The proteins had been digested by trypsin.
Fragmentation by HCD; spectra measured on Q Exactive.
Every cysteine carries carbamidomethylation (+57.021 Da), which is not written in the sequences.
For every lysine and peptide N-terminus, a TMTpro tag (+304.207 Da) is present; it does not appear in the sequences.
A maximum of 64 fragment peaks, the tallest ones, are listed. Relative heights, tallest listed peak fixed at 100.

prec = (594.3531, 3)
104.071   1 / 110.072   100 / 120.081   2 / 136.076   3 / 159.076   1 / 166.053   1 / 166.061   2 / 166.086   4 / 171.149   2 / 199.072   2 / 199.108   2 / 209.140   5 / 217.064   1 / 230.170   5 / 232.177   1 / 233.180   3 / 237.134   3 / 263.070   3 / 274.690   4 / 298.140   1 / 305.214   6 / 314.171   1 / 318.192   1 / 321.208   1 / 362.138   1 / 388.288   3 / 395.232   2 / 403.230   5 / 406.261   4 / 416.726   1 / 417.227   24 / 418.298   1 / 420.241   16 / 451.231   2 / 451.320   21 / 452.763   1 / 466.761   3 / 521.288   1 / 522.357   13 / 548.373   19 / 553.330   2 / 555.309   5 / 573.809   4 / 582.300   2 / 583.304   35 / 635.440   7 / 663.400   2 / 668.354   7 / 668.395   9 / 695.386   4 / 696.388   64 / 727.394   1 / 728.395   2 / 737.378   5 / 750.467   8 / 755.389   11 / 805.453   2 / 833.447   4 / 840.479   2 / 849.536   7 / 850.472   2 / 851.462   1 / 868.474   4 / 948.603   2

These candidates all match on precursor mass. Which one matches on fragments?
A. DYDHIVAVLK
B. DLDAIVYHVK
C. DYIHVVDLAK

Option: C; peptide: DYIHVVDLAK.

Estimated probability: 99%
Fragment annotation:
| m/z | ion |
|---|---|
| 451.320 | y1 |
| 522.357 | y2 |
| 635.440 | y3 |
| 750.467 | y4 |
| 849.536 | y5 |
| 948.603 | y6 |
| 420.241 | b1 |
| 583.304 | b2 |
| 696.388 | b3 |
| 833.447 | b4 |
| 417.227 | b4++ |
| 466.761 | b5++ |
| 573.809 | b7++ |
| 555.309 | a2 |
| 668.395 | a3 |
| 805.453 | a4 |
| 209.140 | internal-HV-CO |
| 237.134 | internal-HV |
| 314.171 | internal-VVD |
| 451.231 | internal-HVVD |
| 110.072 | Imm-H |
| 136.076 | Imm-Y |
| 305.214 | tag ion |
Likely co-fragmented peptide: TFDSIVM[+15.9949]DPK, 3+, precursor 592.99. Ions: y2 548.373, b2 553.330, y3 663.400, b3 668.354, b4 755.389, b5 868.474